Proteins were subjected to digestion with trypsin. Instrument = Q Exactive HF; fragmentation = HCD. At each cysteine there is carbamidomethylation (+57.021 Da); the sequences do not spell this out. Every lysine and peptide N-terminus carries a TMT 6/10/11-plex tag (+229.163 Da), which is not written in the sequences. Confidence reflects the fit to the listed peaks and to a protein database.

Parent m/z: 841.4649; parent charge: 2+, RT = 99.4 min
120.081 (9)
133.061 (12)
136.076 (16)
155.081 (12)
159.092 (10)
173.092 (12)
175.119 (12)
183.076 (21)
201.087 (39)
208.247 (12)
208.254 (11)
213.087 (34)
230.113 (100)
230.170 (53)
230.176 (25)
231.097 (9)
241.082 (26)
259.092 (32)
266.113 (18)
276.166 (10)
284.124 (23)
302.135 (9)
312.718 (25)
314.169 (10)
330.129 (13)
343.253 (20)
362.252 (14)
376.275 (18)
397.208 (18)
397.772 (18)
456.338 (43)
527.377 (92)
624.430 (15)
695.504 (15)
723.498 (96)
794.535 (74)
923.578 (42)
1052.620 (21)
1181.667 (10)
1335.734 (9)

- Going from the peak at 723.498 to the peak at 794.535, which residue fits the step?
  Taking the difference yields 71.037, in agreement with alanine (A), residue mass 71.037.

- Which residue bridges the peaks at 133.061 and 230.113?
  A difference of 97.052 is observed; it matches proline (P), residue mass 97.053.

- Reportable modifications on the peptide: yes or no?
  None.

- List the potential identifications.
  {"LIAPVAEEEATVPN": "near certain"}

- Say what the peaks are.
  y(1) (133.061), int AT-H2O (155.081), int AT (173.092), int AE-H2O (183.076), int AE (201.087), y(2)-NH3 (213.087), y(2) (230.113), whole tag (230.170), int EE-CO (231.097), int EE-H2O (241.082), int EE (259.092), int EAT-H2O (284.124), int EAT (302.135), int AEE (330.129), b(1) (343.253), int PVAE (397.208), b(2) (456.338), b(3) (527.377), b(4) (624.430), a(5) (695.504), b(5) (723.498), b(6) (794.535), b(7) (923.578), b(8) (1052.620), b(9) (1181.667), b(11)-H2O (1335.734)

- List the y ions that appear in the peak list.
  y1 and y2.

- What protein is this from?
  L-lactate dehydrogenase B chain (LDHB, P07195), residues 8 to 21.

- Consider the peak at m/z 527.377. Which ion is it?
  m/z 527.377 is assigned as b(3), that is, the first 3 residues (LIA), charge 1+.

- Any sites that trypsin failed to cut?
  Zero.